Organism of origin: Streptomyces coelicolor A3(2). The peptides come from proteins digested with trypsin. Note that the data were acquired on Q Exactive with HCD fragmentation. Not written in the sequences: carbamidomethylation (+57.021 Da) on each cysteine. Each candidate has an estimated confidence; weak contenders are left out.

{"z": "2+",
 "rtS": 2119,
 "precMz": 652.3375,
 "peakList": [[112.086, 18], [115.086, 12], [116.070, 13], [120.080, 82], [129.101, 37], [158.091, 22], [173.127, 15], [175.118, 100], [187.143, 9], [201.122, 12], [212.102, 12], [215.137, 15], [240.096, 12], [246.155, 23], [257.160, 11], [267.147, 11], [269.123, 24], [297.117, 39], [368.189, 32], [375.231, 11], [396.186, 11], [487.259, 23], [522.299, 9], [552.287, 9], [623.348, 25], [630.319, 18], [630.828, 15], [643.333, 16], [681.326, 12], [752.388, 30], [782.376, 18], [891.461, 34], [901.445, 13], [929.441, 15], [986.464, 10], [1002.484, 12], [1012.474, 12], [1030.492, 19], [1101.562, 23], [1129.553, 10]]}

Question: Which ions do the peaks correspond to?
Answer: {"y1": 175.12, "y3": 375.23, "y4": 522.30, "y5": 623.35, "y6": 752.39, "b3": 240.10, "b4": 297.12, "b5": 396.19, "b6": 552.29, "b7": 681.33, "b8": 782.38, "b9": 929.44, "b10": 1030.49, "b11": 1129.55, "y1-17": 158.09, "y2-17": 257.16, "y6-17^2+": 368.19, "y7-17": 891.46, "b10-18": 1012.47, "a3": 212.10, "a4": 269.12, "a9": 901.45, "a11": 1101.56, "parent-18^2+": 643.33, "internal-TV-28": 173.13, "internal-TV": 201.12, "imm. R-17": 112.09, "imm. F": 120.08}

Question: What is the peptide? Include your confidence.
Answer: {"(-17.03)-QGAGVRETFTVR": 0.99}

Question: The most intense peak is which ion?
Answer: The ion observed at m/z 175.118 is y1. It represents the last residue (R), charge 1+.